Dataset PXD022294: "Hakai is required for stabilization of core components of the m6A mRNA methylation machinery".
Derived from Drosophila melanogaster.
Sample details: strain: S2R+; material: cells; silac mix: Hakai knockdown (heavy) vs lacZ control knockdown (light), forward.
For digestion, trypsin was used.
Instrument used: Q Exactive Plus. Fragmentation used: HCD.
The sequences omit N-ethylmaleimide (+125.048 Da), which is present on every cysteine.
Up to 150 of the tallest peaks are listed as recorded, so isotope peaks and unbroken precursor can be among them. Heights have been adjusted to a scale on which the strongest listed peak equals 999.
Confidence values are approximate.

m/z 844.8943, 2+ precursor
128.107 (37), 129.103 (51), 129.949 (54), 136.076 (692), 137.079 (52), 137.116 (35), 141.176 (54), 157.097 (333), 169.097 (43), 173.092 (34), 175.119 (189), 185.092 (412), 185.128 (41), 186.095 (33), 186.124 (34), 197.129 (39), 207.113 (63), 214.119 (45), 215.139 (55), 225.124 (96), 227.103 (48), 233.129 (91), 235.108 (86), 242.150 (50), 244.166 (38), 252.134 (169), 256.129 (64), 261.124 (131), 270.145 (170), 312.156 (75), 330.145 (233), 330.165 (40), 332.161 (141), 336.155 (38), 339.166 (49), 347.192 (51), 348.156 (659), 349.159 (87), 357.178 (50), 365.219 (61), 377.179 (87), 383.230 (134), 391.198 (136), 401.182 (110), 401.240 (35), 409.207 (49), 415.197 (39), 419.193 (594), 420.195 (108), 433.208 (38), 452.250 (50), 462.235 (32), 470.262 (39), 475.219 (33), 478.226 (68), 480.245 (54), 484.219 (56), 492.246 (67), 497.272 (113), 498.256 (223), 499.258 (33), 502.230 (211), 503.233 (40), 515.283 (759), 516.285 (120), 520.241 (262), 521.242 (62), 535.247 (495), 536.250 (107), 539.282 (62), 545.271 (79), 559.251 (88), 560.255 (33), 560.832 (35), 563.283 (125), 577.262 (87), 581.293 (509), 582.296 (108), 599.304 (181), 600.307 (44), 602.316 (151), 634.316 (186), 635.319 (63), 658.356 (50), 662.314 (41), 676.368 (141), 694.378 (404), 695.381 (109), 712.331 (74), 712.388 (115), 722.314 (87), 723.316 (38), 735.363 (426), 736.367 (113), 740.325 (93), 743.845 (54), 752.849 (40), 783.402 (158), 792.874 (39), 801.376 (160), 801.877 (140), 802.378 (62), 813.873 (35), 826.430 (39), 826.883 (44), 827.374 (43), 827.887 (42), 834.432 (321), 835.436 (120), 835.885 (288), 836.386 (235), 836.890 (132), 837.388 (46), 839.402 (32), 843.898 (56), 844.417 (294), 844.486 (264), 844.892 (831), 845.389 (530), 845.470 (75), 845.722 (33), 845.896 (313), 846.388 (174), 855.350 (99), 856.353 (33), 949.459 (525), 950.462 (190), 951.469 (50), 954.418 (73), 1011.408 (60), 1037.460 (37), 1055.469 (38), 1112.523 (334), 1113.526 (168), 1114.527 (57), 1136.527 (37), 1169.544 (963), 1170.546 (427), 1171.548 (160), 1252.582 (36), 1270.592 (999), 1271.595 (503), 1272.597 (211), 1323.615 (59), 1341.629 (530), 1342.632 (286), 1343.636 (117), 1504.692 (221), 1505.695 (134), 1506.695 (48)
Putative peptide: SPYATGYDVTVGTSDR (0.99)
Intensity explained: 71%; Bonds covered: 14 of 15; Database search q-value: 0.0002; Precursor neutral mass: 1687.774 Da; Residues the ladder does not order: S14-D15
Ion assignments:
- y1, 175.12
- y3, 377.18
- y4, 478.23
- y5, 535.25
- y6, 634.32
- y7, 735.36
- y8, 834.43
- y9, 949.46
- y10, 1112.52
- y11, 1169.54
- y12, 1270.59
- y13, 1341.63
- y14, 1504.69
- y14(2+), 752.85
- y15(2+), 801.38
- b2, 185.09
- b3, 348.16
- b4, 419.19
- b5, 520.24
- b6, 577.26
- b7, 740.33
- b8, 855.35
- b9, 954.42
- b10, 1055.47
- y8-NH3(2+), 409.21
- y12-H2O, 1252.58
- y13-H2O, 1323.62
- y13-H2O(2+), 662.31
- y14-H2O(2+), 743.85
- b3-H2O, 330.15
- b4-H2O, 401.18
- b5-H2O, 502.23
- b6-H2O, 559.25
- b7-H2O, 722.31
- b10-H2O, 1037.46
- b11-H2O, 1136.53
- a2, 157.10
- a4, 391.20
- a5, 492.25
- a7, 712.33
- parent-H2O(2+), 835.89
- parent(2+), 844.89
- int. AT, 173.09
- int. YA-CO, 207.11
- int. PY-CO, 233.13
- int. YA, 235.11
- int. PY, 261.12
- int. PYA, 332.16
- int. YAT, 336.16
- int. PYAT, 433.21
- imm. Y, 136.08
- imm. Y+i, 137.08
- b2+i, 186.10
- b3+i, 349.16
- b4+i, 420.20
- b5-H2O+i, 503.23
- b5+i, 521.24
- y5+i, 536.25
- b6-H2O+i, 560.26
- y6+i, 635.32
- b7-H2O+i, 723.32
- y7+i, 736.37
- y15(2+)+i, 801.88
- y15(2+)+2i, 802.38
- y8+i, 835.44
- parent-H2O(2+)+i, 836.39
- parent-H2O(2+)+2i, 836.89
- parent-H2O(2+)+3i, 837.39
- parent(2+)+i, 845.39
- parent(2+)+2i, 845.90
- b8+i, 856.35
- y9+i, 950.46
- y9+2i, 951.47
- y10+i, 1113.53
- y10+2i, 1114.53
- y11+i, 1170.55
- y11+2i, 1171.55
- y12+i, 1271.60
- y12+2i, 1272.60
- y13+i, 1342.63
- y13+2i, 1343.64
- y14+i, 1505.70
- y14+2i, 1506.70